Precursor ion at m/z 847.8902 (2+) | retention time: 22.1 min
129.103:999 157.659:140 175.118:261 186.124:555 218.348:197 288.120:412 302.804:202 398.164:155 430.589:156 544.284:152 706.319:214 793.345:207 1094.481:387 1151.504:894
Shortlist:
  TEGAGKGPGFSGSGSQDR [90%]
Theoretical neutral mass: 1693.7656 Da; Error: +0.2 ppm; Intensity explained: 63%; Bond coverage: 6 of 17; Cleavage: one end was not made by the enzyme
Assigned peaks:
129.103 999 n/a
157.659 140 n/a
175.118 261 y1
186.124 555 int GK
218.348 197 n/a
288.120 412 b3
302.804 202 n/a
398.164 155 b5-H2O
430.589 156 n/a
544.284 152 n/a
706.319 214 y7
793.345 207 y8
1094.481 387 y11
1151.504 894 y12

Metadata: Enzyme: trypsin. Which instrument? Q Exactive HF.